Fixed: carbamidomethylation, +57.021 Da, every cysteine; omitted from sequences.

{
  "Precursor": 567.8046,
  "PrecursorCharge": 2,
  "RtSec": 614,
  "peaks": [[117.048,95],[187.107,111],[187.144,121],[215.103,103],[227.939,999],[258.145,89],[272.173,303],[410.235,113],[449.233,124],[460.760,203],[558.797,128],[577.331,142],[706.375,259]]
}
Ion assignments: 449.233: y4; 577.331: y5; 706.375: y6; 410.235: y7^2; 460.760: y8^2; 215.103: b2; 187.107: a2; 558.797: precursor-18^2; 258.145: int. EK
First choice: VDTLEKSNTK (confidence 99%)
Molecular formula: C47H83N13O19; Calculated mass: 1133.5928 Da; Share of listed intensity explained: 46%; Bonds covered: 5 of 9; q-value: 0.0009; Source protein: Protein RUFY3 isoform X15 (Rufy3, A0AAX6SBM0); Position in protein: 324-333; Organism: Heterocephalus glaber; Observed mass: 1133.595 Da

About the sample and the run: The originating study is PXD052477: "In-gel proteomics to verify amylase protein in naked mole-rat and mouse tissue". Species listed for the study: Mus musculus and Heterocephalus glaber. Sample details: extract: in-gel tryptic digest. The digesting enzyme was trypsin. The instrument was Orbitrap Exploris 480, and the fragmentation method was HCD.